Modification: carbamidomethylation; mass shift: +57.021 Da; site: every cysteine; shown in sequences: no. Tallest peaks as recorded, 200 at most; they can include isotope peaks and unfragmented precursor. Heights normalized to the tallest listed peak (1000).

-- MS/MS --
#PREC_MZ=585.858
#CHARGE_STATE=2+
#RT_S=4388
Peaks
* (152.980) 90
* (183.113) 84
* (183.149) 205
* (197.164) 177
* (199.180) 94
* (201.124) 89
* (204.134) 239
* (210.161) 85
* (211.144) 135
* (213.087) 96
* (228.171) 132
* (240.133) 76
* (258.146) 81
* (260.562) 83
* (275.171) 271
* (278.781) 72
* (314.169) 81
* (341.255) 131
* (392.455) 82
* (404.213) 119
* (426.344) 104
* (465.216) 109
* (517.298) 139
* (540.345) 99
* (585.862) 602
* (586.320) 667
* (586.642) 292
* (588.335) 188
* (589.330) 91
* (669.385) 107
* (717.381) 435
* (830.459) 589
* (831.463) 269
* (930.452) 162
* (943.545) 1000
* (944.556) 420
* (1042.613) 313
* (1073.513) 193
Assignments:
204.134  y2
210.161  b2-H2O
211.144  b2-NH3
228.171  b2
258.146  y3-NH3
275.171  y3
314.169  int(LEA)
341.255  b3
404.213  y4
517.298  y5
585.862  precursor(2+)
588.335  y6
717.381  y7
830.459  y8
831.463  y8 isotope
943.545  y9
944.556  y9 isotope
1042.613  y10
Call: KVILEALEAGK
Confidence: 99%
Lower-ranked matches: none
Molecular formula: C53H95N13O16; Calculated monoisotopic mass: 1169.7020 Da; Share of listed intensity explained: 64%; Cleavages seen: 9 of 10; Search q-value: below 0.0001; Protein: Homoserine dehydrogenase (thrA, O67677); Species: Aquifex aeolicus; Stretches of unproven order: G10-K11

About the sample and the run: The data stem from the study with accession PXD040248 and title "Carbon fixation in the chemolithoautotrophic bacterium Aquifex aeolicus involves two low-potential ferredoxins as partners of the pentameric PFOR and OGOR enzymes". The sample material stems from Aquifex aeolicus. Conditions of this sample: strain: VF5; material: cells; medium: SME mineral medium with H2/CO2 and thiosulfate; time: late exponential phase; extract: soluble fraction. The proteins underwent trypsin digestion. The mass spectrometer used was Q Exactive, with HCD as the fragmentation method.